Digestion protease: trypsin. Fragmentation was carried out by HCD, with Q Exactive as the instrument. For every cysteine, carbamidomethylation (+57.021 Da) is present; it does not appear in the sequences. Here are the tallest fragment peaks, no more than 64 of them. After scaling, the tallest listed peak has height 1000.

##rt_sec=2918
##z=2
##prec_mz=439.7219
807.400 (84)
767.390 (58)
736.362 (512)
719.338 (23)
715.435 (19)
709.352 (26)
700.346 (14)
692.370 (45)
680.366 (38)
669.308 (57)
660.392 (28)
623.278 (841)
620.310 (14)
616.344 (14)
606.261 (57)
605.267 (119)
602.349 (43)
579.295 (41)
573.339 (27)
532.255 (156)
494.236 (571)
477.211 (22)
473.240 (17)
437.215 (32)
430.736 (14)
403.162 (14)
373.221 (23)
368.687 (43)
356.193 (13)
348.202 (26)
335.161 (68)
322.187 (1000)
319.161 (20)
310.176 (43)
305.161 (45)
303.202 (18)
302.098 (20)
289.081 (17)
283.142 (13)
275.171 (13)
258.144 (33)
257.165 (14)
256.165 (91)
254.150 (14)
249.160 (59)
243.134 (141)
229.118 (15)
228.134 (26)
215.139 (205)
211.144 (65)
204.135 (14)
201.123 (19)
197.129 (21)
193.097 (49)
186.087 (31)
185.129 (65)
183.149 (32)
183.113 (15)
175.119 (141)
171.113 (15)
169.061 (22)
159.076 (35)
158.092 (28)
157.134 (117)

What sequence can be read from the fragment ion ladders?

For the precursor at m/z 439.7219 in charge state 2+, the neutral mass is 877.429 Da.

y fragments, read from the C-terminus, starting with one water and one proton (19.018):
y1 175.119: +156.101 = R
y2 322.187: +147.068 = F
y3 437.215: +115.028 = D
y4 494.236: +57.021 = G
y5 623.278: +129.042 = E
y6 736.362: +113.084 = L/I
y7 807.400: +71.038 = A
Taking the last y ion from MH+ leaves 71.04 = A

Record: peptide AALEGDFR, matched; mass 877.429 Da, calculated. The masses do not tell L from I, so that choice is not read from the ladders.

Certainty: very high, 99%
Fragment matches: {"157.134": "int(AL-CO)", "158.092": "y1-NH3", "175.119": "y1", "185.129": "int(AL)", "215.139": "int(LE-CO)", "243.134": "int(LE)", "256.165": "b3", "302.098": "int(EGD)", "305.161": "y2-NH3", "322.187": "y2", "368.687": "y6²⁺", "437.215": "y3", "477.211": "y4-NH3", "494.236": "y4", "605.267": "y5-H2O", "623.278": "y5", "719.338": "y6-NH3", "736.362": "y6", "807.400": "y7"}